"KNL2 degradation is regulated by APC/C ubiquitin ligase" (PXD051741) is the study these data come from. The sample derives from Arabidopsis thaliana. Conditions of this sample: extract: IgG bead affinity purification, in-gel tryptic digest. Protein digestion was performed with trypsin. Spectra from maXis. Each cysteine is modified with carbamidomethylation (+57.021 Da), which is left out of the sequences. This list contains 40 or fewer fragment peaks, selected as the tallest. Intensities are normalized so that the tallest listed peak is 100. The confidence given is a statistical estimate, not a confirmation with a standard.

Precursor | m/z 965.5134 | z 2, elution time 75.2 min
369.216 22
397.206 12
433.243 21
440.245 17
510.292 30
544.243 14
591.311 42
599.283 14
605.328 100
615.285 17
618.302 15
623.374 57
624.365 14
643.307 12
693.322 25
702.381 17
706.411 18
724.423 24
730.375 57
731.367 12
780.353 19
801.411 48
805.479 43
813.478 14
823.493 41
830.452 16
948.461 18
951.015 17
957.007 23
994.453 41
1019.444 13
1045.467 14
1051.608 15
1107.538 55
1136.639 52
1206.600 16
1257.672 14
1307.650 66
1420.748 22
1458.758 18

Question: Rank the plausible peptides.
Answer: APLDLITVLDVSGSMDGVK
Confidence: very high
Not ruled out: none

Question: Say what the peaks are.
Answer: a4 (369.216) | b4 (397.206) | b5 (510.292) | b6 (623.374) | y7 (693.322) | b7-H2O (706.411) | b7 (724.423) | y8 (780.353) | b8-H2O (805.479) | b8 (823.493) | p-NH3 2+ (957.007) | y10 (994.453) | b10 (1051.608) | y11 (1107.538) | y12 (1206.600) | y13 (1307.650) | y14 (1420.748)

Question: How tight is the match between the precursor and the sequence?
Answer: The calculated m/z equals 965.5137; accordingly, the error equals -0.3 ppm.